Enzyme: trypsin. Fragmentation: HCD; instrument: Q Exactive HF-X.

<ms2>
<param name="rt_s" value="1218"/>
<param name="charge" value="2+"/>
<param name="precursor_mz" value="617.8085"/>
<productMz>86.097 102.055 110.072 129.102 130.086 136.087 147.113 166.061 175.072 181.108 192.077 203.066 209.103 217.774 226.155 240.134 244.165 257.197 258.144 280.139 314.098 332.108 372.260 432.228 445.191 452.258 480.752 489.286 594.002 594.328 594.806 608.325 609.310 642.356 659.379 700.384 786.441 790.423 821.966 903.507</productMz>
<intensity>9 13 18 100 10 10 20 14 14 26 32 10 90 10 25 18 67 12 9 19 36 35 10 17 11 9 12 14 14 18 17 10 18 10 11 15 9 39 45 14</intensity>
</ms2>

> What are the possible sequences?
1. DSEIMQQKQK	high

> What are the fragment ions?
147.113 is y1 | 659.379 is y5 | 790.423 is y6 | 903.507 is y7 | 452.258 is y7^2+ | 203.066 is b2 | 332.108 is b3 | 445.191 is b4 | 129.102 is y1-H2O | 130.086 is y1-NH3 | 258.144 is y2-NH3 | 642.356 is y5-NH3 | 314.098 is b3-H2O | 175.072 is a2 | 86.097 is imm(L/I) | 102.055 is imm(E)

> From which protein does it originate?
Small EDRK-rich factor 1 (Serf1, O88892), residues 40 to 49 (other genes whose proteins hold it: 1).